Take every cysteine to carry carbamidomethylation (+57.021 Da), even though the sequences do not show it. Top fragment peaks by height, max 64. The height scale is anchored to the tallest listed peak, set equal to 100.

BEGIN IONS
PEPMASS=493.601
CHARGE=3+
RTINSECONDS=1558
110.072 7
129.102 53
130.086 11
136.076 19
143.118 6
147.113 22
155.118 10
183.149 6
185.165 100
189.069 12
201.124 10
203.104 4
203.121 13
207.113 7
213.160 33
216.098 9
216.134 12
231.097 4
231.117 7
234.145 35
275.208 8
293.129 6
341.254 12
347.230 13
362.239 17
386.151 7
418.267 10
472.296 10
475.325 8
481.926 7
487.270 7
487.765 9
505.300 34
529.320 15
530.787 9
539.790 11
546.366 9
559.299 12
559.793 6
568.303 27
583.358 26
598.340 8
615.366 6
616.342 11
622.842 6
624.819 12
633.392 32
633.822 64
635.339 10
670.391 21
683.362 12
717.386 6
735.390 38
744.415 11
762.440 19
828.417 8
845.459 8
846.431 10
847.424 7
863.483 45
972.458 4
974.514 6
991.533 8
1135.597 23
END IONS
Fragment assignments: y1 +K 147.11, y2 +K 275.21, y3 +S 362.24, y4 +L 475.33, y5 +A 546.37, y6 +S 633.39, y7 +E 762.44, y8 +T 863.48, y9 +Q 991.53, y10^2 +S 539.79, y11 +G 1135.60, y11^2 568.30, y12^2 +M 633.82, y13^2 +V 683.36, b2 +LV 213.16, y1-18 129.10, y1-17 130.09, y9-17 974.51, y9-18^2 487.27, y9-17^2 487.77, y10-18^2 530.79, y11-18^2 559.30, y11-17^2 559.79, y12-18^2 624.82, a2 185.17, MG internal 189.07, LS internal 201.12, TE-28 internal 203.10, VM-28 internal 203.12, SQ internal 216.10, SK internal 216.13, TE internal 231.10, VM internal 231.12
Candidate: LVMGSQTESALSKK
Match probability: 99%
Modified residues: none; Monoisotopic mass: 1477.7810 Da; Precursor neutral mass: 1477.781 Da; Order taken from the database: none

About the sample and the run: The biological material was derived from Homo sapiens. The fragmentation method was HCD.